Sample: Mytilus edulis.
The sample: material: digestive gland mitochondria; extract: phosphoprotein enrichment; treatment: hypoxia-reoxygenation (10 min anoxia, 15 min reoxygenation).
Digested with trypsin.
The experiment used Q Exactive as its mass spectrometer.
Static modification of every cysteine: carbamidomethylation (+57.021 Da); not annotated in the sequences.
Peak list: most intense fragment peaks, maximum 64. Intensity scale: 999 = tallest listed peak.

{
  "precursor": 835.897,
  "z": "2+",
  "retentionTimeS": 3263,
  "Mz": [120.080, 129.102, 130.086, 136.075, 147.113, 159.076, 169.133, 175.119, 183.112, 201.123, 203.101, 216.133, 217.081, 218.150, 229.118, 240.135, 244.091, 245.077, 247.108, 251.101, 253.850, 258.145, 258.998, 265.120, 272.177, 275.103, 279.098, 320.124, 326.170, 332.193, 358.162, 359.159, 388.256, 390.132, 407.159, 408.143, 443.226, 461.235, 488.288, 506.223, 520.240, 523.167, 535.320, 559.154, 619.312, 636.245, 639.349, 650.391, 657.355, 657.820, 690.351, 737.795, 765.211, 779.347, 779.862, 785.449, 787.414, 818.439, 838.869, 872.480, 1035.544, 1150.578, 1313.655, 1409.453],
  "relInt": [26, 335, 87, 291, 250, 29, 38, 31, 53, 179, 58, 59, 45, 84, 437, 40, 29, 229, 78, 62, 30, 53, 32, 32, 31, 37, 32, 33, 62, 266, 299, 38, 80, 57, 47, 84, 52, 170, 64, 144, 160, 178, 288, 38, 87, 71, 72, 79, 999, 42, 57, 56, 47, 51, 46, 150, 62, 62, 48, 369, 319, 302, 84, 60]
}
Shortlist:
#1 IDEYDYSKPVEGQK	secure
Elemental formula: C74H111N17O27; Monoisotopic mass: 1669.7835 Da; Intensity explained: 71%; Bond coverage: 11 of 13; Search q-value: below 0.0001; Measured neutral mass: 1669.779 Da; Order not shown by the fragments: P9-V10, G12-Q13
Ions assigned:
147.11: y1 +K
332.19: y3 +GQ
461.24: y4 +E
657.36: y6 +PV
785.45: y7 +K
872.48: y8 +S
1035.54: y9 +Y
1150.58: y10 +D
779.35: y13²⁺ +DEY
229.12: b2 +ID
358.16: b3 +E
636.25: b5 +YD
129.10: y1-H2O
130.09: y1-NH3
258.15: y2-NH3
443.23: y4-H2O
639.35: y6-H2O
201.12: a2
216.13: int. SK
217.08: int. DE-CO
245.08: int. DE
251.10: int. YS
279.10: int. YD
326.17: int. PVE
390.13: int. DEY-H2O
408.14: int. DEY
523.17: int. DEYD
136.08: Y immonium